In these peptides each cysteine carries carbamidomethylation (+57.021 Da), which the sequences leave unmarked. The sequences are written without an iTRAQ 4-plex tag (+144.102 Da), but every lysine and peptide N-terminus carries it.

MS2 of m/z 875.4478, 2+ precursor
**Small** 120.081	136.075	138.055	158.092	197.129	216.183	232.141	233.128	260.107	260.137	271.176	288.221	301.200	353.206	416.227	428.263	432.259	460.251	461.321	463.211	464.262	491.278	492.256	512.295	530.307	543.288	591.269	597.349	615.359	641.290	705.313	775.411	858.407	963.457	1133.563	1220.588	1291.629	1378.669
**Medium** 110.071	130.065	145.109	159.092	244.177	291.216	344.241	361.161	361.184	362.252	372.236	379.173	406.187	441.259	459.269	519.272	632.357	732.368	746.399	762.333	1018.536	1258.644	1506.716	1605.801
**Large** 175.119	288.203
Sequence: VGASASDGSVCVLDLR (99%)
Monoisotopic mass: 1748.8849 Da
Precursor mass error: -2.2 ppm
Explained intensity: 53%
Cleavages seen: 10 of 15
Fragment matches: 145.11 is tag ion | 158.09 is y1-NH3 | 175.12 is y1 | 216.18 is a1 | 244.18 is b1 | 260.11 is internal-VC | 271.18 is y2-NH3 | 288.20 is y2 | 301.20 is b2 | 344.24 is a3 | 372.24 is b3 | 441.26 is b4-H2O | 459.27 is b4 | 512.30 is b5-H2O | 530.31 is b5 | 732.37 is b7 | 775.41 is y6 | 858.41 is b9-H2O | 1018.54 is y9 | 1133.56 is y10 | 1220.59 is y11 | 1291.63 is y12 | 1378.67 is y13 | 1506.72 is y15

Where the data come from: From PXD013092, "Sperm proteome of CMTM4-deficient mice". The sample under study is from Mus musculus. Sample conditions: material: sperm; itraq mix: Cmtm4 knockout and wild type. enzyme=trypsin. Spectrometer: Q Exactive.